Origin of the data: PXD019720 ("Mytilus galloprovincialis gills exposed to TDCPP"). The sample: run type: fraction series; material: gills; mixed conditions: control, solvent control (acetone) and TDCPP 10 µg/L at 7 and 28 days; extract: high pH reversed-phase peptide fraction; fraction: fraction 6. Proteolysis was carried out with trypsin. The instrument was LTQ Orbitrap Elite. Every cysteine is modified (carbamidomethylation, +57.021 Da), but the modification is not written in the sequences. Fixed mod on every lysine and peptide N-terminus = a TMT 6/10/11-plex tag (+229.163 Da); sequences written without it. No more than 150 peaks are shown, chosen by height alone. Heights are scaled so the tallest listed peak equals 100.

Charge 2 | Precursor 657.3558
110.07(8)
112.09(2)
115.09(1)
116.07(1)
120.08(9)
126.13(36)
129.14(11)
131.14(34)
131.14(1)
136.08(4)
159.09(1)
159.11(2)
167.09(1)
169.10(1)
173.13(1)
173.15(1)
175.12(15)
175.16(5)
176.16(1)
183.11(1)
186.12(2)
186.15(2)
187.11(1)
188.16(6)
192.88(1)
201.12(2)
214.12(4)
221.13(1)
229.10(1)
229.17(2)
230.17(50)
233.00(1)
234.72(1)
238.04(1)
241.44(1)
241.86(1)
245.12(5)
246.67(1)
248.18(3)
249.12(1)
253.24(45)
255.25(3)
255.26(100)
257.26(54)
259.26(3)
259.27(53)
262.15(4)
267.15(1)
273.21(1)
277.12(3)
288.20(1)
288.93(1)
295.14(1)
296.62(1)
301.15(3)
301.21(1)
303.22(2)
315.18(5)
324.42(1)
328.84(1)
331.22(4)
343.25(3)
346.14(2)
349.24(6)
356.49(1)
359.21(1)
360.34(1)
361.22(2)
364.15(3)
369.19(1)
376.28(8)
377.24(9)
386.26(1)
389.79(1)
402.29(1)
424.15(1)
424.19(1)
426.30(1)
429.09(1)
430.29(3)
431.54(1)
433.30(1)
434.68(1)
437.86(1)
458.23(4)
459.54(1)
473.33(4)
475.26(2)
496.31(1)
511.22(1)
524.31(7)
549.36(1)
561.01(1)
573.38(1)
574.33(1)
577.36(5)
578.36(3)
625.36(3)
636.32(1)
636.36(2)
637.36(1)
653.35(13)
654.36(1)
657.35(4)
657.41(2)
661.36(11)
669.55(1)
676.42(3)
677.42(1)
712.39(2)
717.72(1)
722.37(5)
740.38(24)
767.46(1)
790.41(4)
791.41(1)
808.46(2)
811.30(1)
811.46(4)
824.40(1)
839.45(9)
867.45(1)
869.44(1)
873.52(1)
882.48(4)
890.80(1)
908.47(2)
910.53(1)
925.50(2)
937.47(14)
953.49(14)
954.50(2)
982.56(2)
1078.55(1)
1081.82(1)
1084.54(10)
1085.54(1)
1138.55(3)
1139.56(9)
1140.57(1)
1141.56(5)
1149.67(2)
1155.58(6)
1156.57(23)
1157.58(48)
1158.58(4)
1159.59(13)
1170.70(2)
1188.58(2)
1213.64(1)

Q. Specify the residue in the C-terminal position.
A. The residue is arginine (R).

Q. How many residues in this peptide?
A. Its length is 9 residues.

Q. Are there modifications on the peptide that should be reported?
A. No modification to report.

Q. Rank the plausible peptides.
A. FFESVNVSR (99%)

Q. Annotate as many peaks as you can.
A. imm(R-NH3) 112.09, imm(F) 120.08, reporter ion 126.13, reporter ion 129.14, reporter ion 131.14, reporter ion 131.14, y(1) 175.12, tag ion 230.17, y(2)-NH3 245.12, y(2) 262.15, internal SVN 301.15, internal FES-H2O 346.14, a(1) 349.24, y(3) 361.22, internal FES 364.15, b(1) 377.24, y(4)-NH3 458.23, y(4) 475.26, a(2) 496.31, b(2) 524.31, y(5) 574.33, a(3) 625.36, b(3) 653.35, b(3) 13C 654.36, prec++ 657.35, y(6) 661.36, a(4) 712.39, b(4)-H2O 722.37, b(4) 740.38, y(7) 790.41, y(7) 13C 791.41, a(5) 811.46, b(5) 839.45, a(6) 925.50, y(8) 937.47, b(6) 953.49, b(6) 13C 954.50